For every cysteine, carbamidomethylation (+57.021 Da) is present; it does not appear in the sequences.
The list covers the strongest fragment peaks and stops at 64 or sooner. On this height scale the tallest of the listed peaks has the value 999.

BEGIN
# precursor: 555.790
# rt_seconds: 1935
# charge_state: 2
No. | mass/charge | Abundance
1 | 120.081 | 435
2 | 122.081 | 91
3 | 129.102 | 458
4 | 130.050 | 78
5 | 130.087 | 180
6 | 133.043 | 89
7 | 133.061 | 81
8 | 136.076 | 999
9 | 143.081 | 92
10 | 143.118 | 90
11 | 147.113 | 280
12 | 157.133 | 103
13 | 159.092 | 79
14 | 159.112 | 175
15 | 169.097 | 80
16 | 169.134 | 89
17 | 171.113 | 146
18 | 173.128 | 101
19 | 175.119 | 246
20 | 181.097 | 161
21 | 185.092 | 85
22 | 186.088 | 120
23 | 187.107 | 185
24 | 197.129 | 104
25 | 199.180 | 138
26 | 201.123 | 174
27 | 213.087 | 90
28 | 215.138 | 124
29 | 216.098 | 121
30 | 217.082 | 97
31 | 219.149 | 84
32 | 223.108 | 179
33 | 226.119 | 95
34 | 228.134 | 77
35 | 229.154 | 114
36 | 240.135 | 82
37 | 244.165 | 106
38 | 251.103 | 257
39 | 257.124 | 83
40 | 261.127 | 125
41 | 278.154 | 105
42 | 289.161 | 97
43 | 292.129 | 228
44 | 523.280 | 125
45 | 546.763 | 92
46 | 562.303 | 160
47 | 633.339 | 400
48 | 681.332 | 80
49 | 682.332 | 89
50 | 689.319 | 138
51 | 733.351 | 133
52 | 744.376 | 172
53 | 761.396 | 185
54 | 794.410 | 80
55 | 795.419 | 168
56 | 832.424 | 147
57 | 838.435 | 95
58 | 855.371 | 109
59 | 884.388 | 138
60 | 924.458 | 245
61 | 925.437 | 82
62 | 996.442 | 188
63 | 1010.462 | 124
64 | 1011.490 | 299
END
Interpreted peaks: y1+ = 147.113 | y2+ = 278.154 | y5+ = 562.303 | y6+ = 633.339 | y7+ = 761.396 | y8+ = 924.458 | y9+ = 1011.490 | b2+ = 187.107 | y1-H2O+ = 129.102 | y1-NH3+ = 130.087 | y2-NH3+ = 261.127 | y7-NH3+ = 744.376 | b2-H2O+ = 169.097 | a2+ = 159.112 | int. QAG = 257.124 | imm. Y = 136.076
Interpretation: VSYQAGQVMK, high
Mods: none | Chemical formula: C48H79N13O15S | Matched intensity: 41% | Bonds covered: 7 of 9 | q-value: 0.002 | Neutral mass: 1109.565 Da | Order taken from the database: G6-V8

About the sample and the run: The proteins underwent trypsin digestion. The experiment used HCD for fragmentation.